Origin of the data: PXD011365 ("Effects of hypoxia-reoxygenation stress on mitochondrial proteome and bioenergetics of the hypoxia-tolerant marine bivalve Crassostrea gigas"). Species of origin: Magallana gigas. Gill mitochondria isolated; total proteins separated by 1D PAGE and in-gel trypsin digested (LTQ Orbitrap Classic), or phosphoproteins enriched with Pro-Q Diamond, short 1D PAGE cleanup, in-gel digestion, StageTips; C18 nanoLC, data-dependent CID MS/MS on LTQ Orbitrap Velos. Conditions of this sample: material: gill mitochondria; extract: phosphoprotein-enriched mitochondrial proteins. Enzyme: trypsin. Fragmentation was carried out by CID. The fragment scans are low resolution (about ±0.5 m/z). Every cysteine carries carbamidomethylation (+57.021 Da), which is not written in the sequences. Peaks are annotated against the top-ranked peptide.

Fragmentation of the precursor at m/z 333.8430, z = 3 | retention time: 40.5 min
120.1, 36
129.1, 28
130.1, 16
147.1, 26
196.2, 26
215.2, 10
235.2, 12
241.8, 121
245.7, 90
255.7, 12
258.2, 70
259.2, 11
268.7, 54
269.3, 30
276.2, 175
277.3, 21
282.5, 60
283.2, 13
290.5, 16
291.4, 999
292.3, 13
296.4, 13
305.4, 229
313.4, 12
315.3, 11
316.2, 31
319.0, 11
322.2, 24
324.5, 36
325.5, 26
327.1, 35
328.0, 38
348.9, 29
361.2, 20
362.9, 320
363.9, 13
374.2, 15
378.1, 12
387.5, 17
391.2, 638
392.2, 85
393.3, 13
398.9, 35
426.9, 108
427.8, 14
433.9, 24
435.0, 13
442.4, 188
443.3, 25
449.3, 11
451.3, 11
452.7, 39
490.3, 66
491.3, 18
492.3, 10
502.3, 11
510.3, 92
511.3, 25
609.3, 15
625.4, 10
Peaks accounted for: 391.2 [y3+], 362.9 [y6++ or b6++], 305.4 [b5++], 276.2 [y2+ or b2+], 426.9 [y7++], 510.3 [b4+], 245.7 [y4++], 392.2 [y3+ iso1], 490.3 [y4+], 129.1 [y1-H2O+], 196.2 [y3++], 147.1 [y1+], 511.3 [b4+ iso1], 491.3 [y4+ iso1]
Peptide matches:
1) FKSFVDEK	almost certain, 99%
Modified residues: none; Precursor mass error: -0.1 ppm; Matched intensity: 46%; Bonds covered: 4 of 7; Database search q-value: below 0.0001